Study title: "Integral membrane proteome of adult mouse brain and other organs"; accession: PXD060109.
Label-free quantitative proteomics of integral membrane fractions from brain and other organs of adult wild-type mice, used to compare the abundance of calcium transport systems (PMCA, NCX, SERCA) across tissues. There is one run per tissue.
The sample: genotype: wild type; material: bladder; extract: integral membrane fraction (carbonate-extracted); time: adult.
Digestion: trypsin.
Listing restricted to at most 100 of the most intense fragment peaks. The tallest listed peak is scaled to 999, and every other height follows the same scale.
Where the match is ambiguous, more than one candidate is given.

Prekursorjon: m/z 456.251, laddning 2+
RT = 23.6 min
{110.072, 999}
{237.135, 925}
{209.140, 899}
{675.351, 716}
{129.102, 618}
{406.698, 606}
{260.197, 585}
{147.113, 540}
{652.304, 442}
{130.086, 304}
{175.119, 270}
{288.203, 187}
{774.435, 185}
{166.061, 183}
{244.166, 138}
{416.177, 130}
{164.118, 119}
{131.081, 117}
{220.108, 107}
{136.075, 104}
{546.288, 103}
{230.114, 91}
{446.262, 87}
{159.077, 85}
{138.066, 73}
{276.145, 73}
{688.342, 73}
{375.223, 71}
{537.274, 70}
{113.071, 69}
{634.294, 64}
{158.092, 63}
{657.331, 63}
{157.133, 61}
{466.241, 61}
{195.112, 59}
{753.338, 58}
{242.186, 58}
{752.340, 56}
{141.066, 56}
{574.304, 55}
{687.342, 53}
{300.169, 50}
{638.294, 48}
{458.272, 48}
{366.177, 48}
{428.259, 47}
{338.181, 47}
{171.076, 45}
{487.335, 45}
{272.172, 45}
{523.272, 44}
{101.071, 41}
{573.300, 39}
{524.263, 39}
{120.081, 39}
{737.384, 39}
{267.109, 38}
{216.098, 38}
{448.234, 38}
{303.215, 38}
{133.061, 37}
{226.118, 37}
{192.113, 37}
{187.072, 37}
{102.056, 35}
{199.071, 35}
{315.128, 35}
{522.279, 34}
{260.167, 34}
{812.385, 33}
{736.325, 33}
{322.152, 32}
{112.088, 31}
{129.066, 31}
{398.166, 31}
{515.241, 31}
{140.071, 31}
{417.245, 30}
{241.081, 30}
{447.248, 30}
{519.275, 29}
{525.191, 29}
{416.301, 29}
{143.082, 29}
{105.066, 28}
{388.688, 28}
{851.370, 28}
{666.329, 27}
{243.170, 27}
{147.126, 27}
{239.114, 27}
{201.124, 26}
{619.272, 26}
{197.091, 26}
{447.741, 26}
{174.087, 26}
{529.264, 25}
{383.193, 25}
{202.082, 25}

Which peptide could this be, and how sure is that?
HVTQADLK
How sure: 99%

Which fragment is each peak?
147.113 = y1 | 260.197 = y2 | 375.223 = y3 | 446.262 = y4 | 774.435 = y7 | 237.135 = b2 | 338.181 = b3 | 466.241 = b4 | 537.274 = b5 | 652.304 = b6 | 129.102 = y1-H2O | 130.086 = y1-NH3 | 242.186 = y2-H2O | 243.170 = y2-NH3 | 448.234 = b4-H2O | 634.294 = b6-H2O | 209.140 = a2 | 447.248 = precursor-H2O++ | 447.741 = precursor-NH3++ | 159.077 = AD-CO internal | 187.072 = AD internal | 201.124 = VT internal | 230.114 = TQ internal | 315.128 = QAD internal | 416.177 = TQAD internal | 101.071 = imm. Q | 110.072 = imm. H

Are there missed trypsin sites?
None present.

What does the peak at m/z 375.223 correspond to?
The m/z 375.223 peak is y3, meaning the last 3 residues (DLK), charge 1+.

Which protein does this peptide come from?
Mitochondrial Rho GTPase 1 (Rhot1, Q8BG51), residues 594 to 601.